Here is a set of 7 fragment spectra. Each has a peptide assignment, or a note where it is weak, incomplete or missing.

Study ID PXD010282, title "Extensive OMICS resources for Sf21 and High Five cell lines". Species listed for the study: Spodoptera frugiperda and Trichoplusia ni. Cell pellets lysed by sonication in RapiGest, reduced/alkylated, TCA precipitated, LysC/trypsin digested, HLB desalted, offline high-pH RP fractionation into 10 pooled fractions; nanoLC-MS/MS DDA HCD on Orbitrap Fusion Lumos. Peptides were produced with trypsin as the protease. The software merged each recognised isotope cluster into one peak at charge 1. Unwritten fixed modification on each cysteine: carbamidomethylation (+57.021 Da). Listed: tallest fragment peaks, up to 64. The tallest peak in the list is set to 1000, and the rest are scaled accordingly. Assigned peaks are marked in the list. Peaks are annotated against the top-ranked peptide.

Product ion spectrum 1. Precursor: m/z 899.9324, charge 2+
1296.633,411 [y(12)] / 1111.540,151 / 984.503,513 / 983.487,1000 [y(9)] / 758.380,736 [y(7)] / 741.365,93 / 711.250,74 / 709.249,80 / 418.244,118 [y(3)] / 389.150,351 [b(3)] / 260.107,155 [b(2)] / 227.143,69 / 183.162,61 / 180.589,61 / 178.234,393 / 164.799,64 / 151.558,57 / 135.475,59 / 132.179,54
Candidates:
* MQELGQQPQPGADRDK at M+1 [0.90]
Modifications: none | Measured neutral mass: 1797.850 Da (M+1 peak)

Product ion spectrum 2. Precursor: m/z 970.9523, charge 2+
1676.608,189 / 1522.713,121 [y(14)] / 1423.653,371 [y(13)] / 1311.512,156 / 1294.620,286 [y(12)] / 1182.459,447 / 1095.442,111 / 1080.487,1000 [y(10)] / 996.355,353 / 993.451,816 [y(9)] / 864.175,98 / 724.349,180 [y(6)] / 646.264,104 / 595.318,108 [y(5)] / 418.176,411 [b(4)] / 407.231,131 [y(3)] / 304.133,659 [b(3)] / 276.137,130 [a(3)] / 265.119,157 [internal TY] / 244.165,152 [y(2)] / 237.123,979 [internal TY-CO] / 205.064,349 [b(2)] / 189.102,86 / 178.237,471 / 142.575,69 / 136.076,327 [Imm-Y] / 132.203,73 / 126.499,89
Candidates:
* M[+15.9949]GVNVETISPGDESTYPK at M+1 [0.99]
Modifications: oxidation on M1 | Measured neutral mass: 1939.890 Da (M+1 peak)

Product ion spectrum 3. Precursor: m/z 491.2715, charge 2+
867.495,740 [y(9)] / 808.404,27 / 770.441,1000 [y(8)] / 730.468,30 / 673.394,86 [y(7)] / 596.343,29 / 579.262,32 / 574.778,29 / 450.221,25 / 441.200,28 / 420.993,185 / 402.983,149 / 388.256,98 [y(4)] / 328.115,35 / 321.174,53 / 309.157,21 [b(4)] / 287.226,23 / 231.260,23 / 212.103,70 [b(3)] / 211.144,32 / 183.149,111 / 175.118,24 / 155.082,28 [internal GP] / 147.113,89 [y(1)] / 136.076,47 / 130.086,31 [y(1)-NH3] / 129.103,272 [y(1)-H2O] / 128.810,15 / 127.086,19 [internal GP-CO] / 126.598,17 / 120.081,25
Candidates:
* GGPPGLN[+0.9840]AGIK [0.50]
* GGPPGLN[+0.9840]AGLK [0.50]
Mass alone cannot separate the I and L versions.
Measured neutral mass: 980.528 Da

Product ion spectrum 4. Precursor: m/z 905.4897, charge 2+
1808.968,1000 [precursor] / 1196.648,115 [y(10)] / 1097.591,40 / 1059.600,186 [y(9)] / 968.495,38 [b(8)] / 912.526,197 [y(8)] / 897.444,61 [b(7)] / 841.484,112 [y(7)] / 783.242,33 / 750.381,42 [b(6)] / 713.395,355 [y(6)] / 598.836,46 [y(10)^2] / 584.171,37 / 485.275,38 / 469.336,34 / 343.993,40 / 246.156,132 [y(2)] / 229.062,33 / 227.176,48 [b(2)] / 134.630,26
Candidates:
* LLEQEHFAKPQIEAR at M+1 [0.99]
Modifications: none | From protein: Spectrin alpha chain isoform X1 (LOC113494614, A0A7E5VKL6) | Measured neutral mass: 1808.965 Da (M+1 peak)

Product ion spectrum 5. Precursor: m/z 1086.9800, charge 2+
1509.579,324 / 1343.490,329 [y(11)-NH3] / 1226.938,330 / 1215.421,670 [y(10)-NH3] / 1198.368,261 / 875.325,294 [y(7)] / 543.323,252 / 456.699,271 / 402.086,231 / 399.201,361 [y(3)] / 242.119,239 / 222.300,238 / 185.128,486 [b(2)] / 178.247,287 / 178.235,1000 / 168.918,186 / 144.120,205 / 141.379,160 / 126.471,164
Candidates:
* IAVTDAQLQQNN[+0.9840]DDMDHDK at M+1 [0.55]
* another sequence or form [0.45]
Measured neutral mass: 2171.945 Da (M+1 peak)

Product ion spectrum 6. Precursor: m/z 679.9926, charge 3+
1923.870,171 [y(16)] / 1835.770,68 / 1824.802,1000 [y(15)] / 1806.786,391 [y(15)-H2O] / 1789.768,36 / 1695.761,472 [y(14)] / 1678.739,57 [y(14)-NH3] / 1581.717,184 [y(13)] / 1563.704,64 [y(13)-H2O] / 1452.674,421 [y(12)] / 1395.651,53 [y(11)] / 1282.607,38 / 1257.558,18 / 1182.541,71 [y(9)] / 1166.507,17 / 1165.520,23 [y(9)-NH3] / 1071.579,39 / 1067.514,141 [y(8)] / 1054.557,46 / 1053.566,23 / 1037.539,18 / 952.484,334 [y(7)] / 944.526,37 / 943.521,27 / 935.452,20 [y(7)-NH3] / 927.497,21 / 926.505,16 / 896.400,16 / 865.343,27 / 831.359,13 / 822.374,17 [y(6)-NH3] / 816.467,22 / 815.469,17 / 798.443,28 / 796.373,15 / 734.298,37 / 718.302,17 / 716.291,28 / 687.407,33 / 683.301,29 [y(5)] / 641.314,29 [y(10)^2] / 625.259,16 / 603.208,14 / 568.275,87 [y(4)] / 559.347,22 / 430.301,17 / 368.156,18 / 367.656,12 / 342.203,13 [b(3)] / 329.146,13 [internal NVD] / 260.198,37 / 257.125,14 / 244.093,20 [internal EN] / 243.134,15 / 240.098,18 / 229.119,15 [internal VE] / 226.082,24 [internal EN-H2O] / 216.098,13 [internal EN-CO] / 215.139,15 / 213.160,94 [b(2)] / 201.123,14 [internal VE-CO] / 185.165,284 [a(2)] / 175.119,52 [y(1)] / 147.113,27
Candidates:
* LVENEGNVDDIRDTYER at M+1 [0.99]
Modifications: none | Measured neutral mass: 2036.956 Da (M+1 peak)

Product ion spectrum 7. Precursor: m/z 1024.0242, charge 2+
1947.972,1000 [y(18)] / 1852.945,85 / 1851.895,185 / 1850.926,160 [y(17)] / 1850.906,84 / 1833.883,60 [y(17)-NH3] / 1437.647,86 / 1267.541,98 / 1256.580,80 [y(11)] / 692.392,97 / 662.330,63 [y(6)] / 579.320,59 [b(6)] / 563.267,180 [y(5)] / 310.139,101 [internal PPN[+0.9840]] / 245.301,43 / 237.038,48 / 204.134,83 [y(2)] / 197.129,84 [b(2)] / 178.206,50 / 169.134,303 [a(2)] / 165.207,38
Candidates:
* VPPN[+0.9840]GLVIYCGTIVTEEGK [0.85]
* another sequence or form [0.15]
Modifications: deamidation on N4 | Measured neutral mass: 2046.034 Da